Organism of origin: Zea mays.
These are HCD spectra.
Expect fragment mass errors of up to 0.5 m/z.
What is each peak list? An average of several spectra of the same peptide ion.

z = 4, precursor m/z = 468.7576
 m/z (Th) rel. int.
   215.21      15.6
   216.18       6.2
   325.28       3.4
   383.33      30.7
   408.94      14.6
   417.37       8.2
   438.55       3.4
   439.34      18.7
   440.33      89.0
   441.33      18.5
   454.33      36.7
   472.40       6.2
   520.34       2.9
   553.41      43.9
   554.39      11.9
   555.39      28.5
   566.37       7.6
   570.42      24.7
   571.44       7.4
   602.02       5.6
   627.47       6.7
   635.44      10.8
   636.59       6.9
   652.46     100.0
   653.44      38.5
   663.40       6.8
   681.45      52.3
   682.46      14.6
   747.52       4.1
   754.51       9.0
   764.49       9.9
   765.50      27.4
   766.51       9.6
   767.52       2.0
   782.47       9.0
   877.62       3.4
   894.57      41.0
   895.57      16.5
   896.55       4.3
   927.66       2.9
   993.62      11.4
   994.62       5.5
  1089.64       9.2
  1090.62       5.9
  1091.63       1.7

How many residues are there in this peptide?
17 amino acid residues.

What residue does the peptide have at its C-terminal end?
The residue is arginine (R).

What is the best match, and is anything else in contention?
ARPDLQTPVELPTAAHR (almost certain)

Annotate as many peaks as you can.
325.28 b3, 383.33 y3, 440.33 b4 or b8(2+), 454.33 y4, 553.41 b5, 555.39 y5, 602.02 b11-H2O(2+), 635.44 y6-NH3, 652.46 y6, 653.44 y6 iso1, 663.40 b6-H2O, 681.45 b6, 682.46 b6 iso1, 747.52 y7-H2O, 754.51 a7, 764.49 b7-H2O, 765.50 y7, 766.51 y7 iso1, 782.47 b7, 877.62 y8-NH3, 894.57 y8, 895.57 y8 iso1, 993.62 y9, 994.62 y9 iso1, 1089.64 b10-H2O

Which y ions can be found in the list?
y3, y4, y5, y6, y7, y8 and y9.